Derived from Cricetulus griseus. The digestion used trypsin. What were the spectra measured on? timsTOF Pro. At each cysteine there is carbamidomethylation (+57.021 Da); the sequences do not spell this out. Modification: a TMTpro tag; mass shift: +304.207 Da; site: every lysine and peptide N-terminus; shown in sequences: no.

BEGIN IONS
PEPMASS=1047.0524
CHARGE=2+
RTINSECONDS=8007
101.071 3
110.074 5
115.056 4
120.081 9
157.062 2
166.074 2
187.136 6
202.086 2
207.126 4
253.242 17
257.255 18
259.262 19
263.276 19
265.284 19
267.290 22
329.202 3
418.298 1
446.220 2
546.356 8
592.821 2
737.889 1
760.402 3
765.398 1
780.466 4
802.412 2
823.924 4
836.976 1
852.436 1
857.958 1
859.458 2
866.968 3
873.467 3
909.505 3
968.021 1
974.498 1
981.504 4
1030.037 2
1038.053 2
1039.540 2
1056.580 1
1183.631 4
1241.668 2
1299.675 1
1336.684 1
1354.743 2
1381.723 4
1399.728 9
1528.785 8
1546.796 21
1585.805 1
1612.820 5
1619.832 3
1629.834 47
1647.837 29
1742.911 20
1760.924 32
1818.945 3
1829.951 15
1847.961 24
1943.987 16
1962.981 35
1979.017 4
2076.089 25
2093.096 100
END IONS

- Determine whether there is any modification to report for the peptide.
  No reportable modification.

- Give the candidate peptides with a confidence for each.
  LQPHEFQGGTFTISNL (0.99)

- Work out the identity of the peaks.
  852.436: y8
418.298: b1 +L
546.356: b2 +Q
780.466: b4 +PH
909.505: b5 +E
1056.580: b6 +F
1241.668: b8 +QG
1399.728: b10 +GT
1546.796: b11 +F
1647.837: b12 +T
1760.924: b13 +I
1847.961: b14 +S
981.504: b15++ +N
1039.540: b6-NH3
1381.723: b10-H2O
1528.785: b11-H2O
1629.834: b12-H2O
1742.911: b13-H2O
1829.951: b14-H2O
1943.987: b15-H2O
1038.053: p-H2O++
2093.096: p
101.071: imm(Q)
120.081: imm(F)